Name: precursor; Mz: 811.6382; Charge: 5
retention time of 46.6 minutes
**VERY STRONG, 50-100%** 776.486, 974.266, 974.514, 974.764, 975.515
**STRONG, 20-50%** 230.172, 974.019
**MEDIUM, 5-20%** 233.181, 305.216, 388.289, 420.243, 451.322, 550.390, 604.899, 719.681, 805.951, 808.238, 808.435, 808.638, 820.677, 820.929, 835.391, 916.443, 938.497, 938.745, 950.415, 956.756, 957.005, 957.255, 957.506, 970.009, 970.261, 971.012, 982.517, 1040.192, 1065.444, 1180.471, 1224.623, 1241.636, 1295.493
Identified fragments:
451.322 → y1+
550.390 → y2+
776.486 → y4+
604.899 → y5++
420.243 → b1+
835.391 → b4+
950.415 → b5+
1065.444 → b6+
1180.471 → b7+
1295.493 → b8+
916.443 → b15+++
808.238 → precursor-NH3^5
305.216 → whole tag
808.435 → precursor-NH3^5 isotope
808.638 → precursor-NH3^5 2nd isotope
Peptide candidates:
#1 [+304.2071]-DNWDDDDDEK[+304.2071]K[+304.2071]EEAEVK[+304.2071]PEVK[+304.2071]: 99%
Chemical formula: C146[13C]35H286N32[15N]10O60 | Calculated monoisotopic mass: 4053.1497 Da | Precursor error: +1.2 ppm | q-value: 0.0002 | Residues whose order the peaks leave open: N2-D4, E9-E15, P18-E19

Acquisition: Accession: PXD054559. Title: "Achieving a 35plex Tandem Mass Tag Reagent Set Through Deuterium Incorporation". The sample under study is from Homo sapiens. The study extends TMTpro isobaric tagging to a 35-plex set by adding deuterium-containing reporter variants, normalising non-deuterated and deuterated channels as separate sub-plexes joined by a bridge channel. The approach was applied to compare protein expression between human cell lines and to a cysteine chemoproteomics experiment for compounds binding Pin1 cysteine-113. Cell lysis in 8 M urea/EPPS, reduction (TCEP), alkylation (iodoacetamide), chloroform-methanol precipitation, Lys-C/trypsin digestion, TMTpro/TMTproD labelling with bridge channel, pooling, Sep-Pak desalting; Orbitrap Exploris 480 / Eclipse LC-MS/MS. The sample: material: cells. Cleaved with trypsin. The fragments were produced by HCD.